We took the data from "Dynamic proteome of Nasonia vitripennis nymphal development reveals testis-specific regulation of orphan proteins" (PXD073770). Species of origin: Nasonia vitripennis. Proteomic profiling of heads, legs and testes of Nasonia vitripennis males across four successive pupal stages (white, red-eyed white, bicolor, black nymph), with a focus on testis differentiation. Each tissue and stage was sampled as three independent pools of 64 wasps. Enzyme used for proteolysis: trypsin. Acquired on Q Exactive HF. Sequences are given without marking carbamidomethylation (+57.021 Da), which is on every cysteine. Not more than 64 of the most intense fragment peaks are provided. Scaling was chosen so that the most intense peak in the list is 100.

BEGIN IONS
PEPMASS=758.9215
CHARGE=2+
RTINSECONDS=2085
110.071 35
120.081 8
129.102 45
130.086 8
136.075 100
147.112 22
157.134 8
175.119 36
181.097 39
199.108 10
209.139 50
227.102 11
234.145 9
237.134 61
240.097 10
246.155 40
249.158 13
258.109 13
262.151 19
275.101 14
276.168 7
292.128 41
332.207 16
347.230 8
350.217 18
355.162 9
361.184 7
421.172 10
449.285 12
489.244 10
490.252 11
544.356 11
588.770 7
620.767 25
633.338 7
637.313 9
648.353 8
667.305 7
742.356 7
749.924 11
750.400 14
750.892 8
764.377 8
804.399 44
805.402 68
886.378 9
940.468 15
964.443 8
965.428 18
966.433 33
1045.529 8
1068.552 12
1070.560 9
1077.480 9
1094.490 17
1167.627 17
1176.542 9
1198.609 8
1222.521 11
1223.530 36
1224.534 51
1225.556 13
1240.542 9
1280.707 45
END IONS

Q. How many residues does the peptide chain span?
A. Peptide length = 13 residues.

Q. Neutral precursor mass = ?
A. A neutral mass of 1515.828 Da follows from (m/z − 1.00728) × 2.

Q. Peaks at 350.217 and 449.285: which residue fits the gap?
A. Peak-to-peak difference 99.068; matches valine (V), residue mass 99.068.

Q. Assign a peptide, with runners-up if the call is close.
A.
1) HVIVKYESVDLSK: 0.99

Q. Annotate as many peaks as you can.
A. immonium H = 110.07, y1-18 = 129.10, y1-17 = 130.09, immonium Y = 136.08, y1 = 147.11, a2 = 209.14, y2 = 234.15, b2 = 237.13, b3-18 = 332.21, y3 = 347.23, b3 = 350.22, b4 = 449.29, b11-18^2+ = 633.34, y6 = 648.35, parent-18^2+ = 749.92, parent-17^2+ = 750.40, y8 = 940.47, y9 = 1068.55, y10 = 1167.63, y11 = 1280.71

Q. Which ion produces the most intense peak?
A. mz=136.075; ion=immonium Y; description=the immonium ion of tyrosine